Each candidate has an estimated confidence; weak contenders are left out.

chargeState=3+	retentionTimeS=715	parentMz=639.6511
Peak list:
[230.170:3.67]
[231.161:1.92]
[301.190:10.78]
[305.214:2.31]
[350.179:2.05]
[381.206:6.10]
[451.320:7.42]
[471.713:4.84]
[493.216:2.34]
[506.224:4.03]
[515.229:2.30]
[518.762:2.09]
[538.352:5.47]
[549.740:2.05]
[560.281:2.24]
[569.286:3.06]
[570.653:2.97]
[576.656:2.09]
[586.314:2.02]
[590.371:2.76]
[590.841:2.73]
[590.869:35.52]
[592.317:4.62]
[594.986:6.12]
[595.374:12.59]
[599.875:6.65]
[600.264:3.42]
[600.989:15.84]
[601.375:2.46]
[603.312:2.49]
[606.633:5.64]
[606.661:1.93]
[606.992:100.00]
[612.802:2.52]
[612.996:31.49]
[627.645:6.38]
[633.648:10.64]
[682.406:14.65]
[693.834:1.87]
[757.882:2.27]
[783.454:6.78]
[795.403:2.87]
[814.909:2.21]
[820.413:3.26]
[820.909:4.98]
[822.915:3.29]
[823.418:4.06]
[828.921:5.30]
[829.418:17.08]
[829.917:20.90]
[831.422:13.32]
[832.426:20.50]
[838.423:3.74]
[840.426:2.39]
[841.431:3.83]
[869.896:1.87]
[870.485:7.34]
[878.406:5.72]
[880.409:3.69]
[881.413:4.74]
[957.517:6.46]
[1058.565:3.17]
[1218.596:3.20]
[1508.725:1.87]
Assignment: (tmtpro)-RAS(ph)C(cam)TSSTSGSK(tmtpro) - 99%
Calculated monoisotopic mass: 1915.9320 Da
Error: -0.3 ppm
Explained intensity: 44%
Protein match: Glycogen [starch] synthase, muscle (GYS1, P13807)
Precursor neutral mass: 1915.931 Da
Residues the ladder does not order: A2-S3
Fragment assignments: 451.320 y1; 538.352 y2; 595.374 y3; 682.406 y4; 783.454 y5; 870.485 y6; 957.517 y7; 1058.565 y8; 1218.596 y9; 231.161 b1++; 350.179 b3++; 601.375 b3-H3PO4; 301.190 b3-H3PO4++; 381.206 b4-H3PO4++; 471.713 b5-H2O++; 515.229 b6-H2O++; 518.762 b7-H3PO4++; 569.286 b8-H3PO4++; 612.802 b9-H3PO4++; 606.992 precursor-H3PO4+++; 633.648 precursor-H2O+++; 305.214 tag ion

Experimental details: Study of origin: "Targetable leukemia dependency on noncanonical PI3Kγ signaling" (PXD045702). The sample was sourced from Homo sapiens. Sample details: extract: phosphopeptide enrichment (Fe-NTA). Protease: trypsin. Measured on Orbitrap Fusion Lumos (HCD).